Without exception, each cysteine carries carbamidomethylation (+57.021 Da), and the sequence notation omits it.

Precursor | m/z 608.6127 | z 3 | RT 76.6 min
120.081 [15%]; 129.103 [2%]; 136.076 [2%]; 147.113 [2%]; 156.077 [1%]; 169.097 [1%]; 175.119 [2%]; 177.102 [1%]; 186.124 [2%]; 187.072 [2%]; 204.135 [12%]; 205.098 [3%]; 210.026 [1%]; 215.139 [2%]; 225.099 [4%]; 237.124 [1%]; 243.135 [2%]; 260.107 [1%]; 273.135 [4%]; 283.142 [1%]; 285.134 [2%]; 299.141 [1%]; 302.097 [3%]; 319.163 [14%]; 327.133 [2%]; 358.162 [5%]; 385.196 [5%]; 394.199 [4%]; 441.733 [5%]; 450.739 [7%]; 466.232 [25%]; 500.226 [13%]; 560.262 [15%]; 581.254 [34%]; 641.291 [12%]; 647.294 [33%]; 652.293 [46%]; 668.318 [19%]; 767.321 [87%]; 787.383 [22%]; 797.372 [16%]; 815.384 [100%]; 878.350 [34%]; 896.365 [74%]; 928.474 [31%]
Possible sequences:
- FGAFHSPALEDADFDGK: almost certain
Modifications: none; Chemical formula: C83H114N20O27; Mass error: +0.0 ppm; Organism: Homo sapiens; Order taken from the database: F1-G2, A3-H5, P7-A8
Annotation: 147.113 is y1, 204.135 is y2, 319.163 is y3, 466.232 is y4, 581.254 is y5, 652.293 is y6, 767.321 is y7, 896.365 is y8, 205.098 is b2, 560.262 is b5, 647.294 is b6, 815.384 is b8, 928.474 is b9, 129.103 is y1-H2O, 186.124 is y2-H2O, 878.350 is y8-H2O, 797.372 is b8-H2O, 177.102 is a2, 169.097 is int PA, 187.072 is int DA, 215.139 is int LE-CO, 225.099 is int HS, 243.135 is int LE, 285.134 is int FH, 302.097 is int DAD, 358.162 is int LED, 120.081 is F immonium

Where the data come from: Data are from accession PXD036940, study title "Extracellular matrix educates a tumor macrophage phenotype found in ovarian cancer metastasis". The sample was sourced from Homo sapiens. Recorded for this sample: clinical group: ovarian cancer metastasis; extract: ECM enrichment, urea solubilization, trypsin digest. The protease used was trypsin. The data come from Q Exactive.